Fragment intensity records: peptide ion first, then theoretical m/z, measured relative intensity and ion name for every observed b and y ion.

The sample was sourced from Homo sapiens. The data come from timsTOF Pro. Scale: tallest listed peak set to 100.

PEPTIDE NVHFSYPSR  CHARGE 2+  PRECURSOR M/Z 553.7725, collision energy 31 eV
351.18 44 b3
359.20 33 y3
522.27 19 y4
585.28 38 b5
609.30 48 y5
748.34 30 b6
756.37 100 y6
845.39 39 b7
893.43 24 y7

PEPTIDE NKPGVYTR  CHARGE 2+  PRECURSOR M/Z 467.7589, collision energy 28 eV
397.22 36 b4
496.29 8 b5
595.32 77 y5
659.35 100 b6
692.37 86 y6
760.40 90 b7

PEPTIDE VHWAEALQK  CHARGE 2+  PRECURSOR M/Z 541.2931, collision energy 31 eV
237.13 84 b2
275.17 76 y2
388.26 88 y3
423.21 88 b3
459.29 94 y4
623.29 100 b5
659.37 27 y6
694.33 62 b6
807.41 69 b7
845.45 76 y7
935.47 13 b8

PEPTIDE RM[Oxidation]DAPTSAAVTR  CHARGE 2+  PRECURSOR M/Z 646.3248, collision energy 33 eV
419.17 100 b3
705.39 42 y7
802.44 57 y8
917.41 26 b9
988.51 21 y10
1016.48 29 b10
1117.53 57 b11

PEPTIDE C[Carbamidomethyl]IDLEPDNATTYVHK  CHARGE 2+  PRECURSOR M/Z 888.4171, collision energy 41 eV
284.17 39 y2
389.15 68 b3
502.23 25 b4
631.28 100 b5
933.48 50 y8
1145.56 99 y10
1502.71 21 y13

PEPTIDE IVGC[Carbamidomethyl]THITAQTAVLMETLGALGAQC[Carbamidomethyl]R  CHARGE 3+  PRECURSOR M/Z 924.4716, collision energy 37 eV
335.15 45 y2
463.21 41 y3
523.77 35 y10(2+)
591.27 100 y5
627.32 41 b12(2+)
676.85 50 b13(2+)
704.35 39 y6
710.36 49 y13(2+)
733.40 54 b14(2+)
775.39 51 y7
798.92 38 b15(2+)
832.41 32 y8
913.96 37 b17(2+)
945.48 25 y18(2+)
945.49 30 y9
999.01 40 b19(2+)
1034.53 41 b20(2+)
1046.54 43 y10
1081.55 36 b10
1091.07 57 b21(2+)
1175.58 40 y11
1253.63 27 b12
1306.62 34 y12
1352.70 11 b13

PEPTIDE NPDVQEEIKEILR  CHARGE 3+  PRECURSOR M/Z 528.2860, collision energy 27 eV
327.13 20 b3
329.72 50 y5(2+)
386.26 47 y6(2+)
401.29 27 y3
515.30 44 y8(2+)
530.33 44 y4
579.33 25 y9(2+)
628.86 31 y10(2+)
658.42 43 y5
683.30 31 b6
686.38 100 y11(2+)
734.90 48 y12(2+)
771.51 36 y6
812.34 19 b7
900.55 27 y7
1029.59 16 y8
1157.65 18 y9

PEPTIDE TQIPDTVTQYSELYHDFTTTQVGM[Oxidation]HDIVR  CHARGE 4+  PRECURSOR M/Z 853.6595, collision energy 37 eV
230.11 73 b2
343.20 100 b3
502.30 89 y4
555.28 75 b5
843.41 79 y7
968.45 50 y16(2+)
1025.00 90 y17(2+)
1070.54 80 y9
1133.03 95 y19(2+)
1329.12 65 y22(2+)

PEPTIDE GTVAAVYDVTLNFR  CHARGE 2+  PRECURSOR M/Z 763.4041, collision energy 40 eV
329.18 60 b4
400.22 40 b5
436.23 22 y3
549.31 33 y4
650.36 28 y5
749.43 56 y6
777.38 26 b8
864.46 82 y7
1027.52 100 y8
1126.59 34 y9
1197.63 4 y10
1268.66 4 y11

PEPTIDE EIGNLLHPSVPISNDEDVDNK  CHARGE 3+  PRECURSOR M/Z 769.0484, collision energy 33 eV
527.28 57 b5
590.28 68 y5
623.28 100 y11(2+)
719.32 31 y6
777.43 50 b7
874.48 56 b8
1032.01 75 y19(2+)
1035.42 81 y9
1088.55 78 y20(2+)
1245.56 46 y11

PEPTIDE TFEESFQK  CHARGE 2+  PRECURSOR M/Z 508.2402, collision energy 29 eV
249.12 14 b2
275.17 19 y2
378.17 12 b3
422.24 24 y3
509.27 43 y4
594.24 9 b5
638.31 36 y5
767.36 100 y6
914.43 18 y7

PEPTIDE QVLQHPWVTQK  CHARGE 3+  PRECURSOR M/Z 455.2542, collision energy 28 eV
238.15 67 y4(2+)
341.22 39 b3
379.71 62 y6(2+)
475.29 100 y4
609.32 61 b10(2+)
618.35 65 y10(2+)
661.37 33 y5
758.42 50 y6
895.48 44 y7

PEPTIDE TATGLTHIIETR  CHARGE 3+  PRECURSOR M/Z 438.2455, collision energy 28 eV
276.17 39 y2
384.72 40 y6(2+)
405.21 39 y3
444.25 52 b5
491.79 60 y8(2+)
518.29 79 y4
519.28 35 b10(2+)
520.30 61 y9(2+)
570.82 93 y10(2+)
631.38 77 y5
768.44 73 y6
869.48 100 y7
982.57 36 y8
1039.59 38 y9